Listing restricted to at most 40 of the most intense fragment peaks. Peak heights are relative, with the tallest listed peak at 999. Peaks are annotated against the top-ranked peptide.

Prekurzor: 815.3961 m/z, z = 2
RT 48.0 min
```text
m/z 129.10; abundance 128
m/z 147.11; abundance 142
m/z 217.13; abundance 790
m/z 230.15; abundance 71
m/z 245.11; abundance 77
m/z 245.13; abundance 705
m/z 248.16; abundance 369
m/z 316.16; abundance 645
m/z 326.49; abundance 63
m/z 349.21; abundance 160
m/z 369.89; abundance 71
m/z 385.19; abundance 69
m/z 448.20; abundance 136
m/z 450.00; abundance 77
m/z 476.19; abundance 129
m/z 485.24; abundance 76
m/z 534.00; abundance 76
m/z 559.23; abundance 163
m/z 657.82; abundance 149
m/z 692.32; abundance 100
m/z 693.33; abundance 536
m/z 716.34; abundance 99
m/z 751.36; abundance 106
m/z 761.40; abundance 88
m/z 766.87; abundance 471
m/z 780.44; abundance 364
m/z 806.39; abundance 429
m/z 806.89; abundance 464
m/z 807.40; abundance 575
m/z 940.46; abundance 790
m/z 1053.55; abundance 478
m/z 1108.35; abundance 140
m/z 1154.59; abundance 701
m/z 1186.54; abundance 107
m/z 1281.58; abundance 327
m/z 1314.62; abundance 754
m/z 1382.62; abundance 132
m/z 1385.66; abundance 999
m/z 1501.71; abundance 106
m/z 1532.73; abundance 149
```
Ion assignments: y1-18 129.10, y1 147.11, a2 217.13, y2-18 230.15, b2 245.13, y2 248.16, b3 316.16, y3 349.21, a4 448.20, b4 476.19, b5-18 559.23, y11^2+ 657.82, y12^2+ 693.33, y13^2+ 766.87, y7 780.44, parent-18^2+ 806.39, parent-17^2+ 806.89, y8 940.46, y9 1053.55, y10 1154.59, b11 1281.58, y11 1314.62, b12 1382.62, y12 1385.66, y13 1532.73
ID: PFAC(cam)TIC(cam)GRAFTTK (prob. 99%)
Modifications: carbamidomethylation on C4 and carbamidomethylation on C7; Error: -1.6 ppm; Intensity explained: 85%; Backbone bonds with an ion: 10 of 13; Neutral mass: 1628.778 Da

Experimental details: Source organism: Homo sapiens. Conditions of this sample: strain: U2OS; treatment: hydroxyurea; time: 2 h; extract: His10-SUMO-2 conjugate purification (denaturing). Peptides were generated by digestion with trypsin. These are HCD spectra.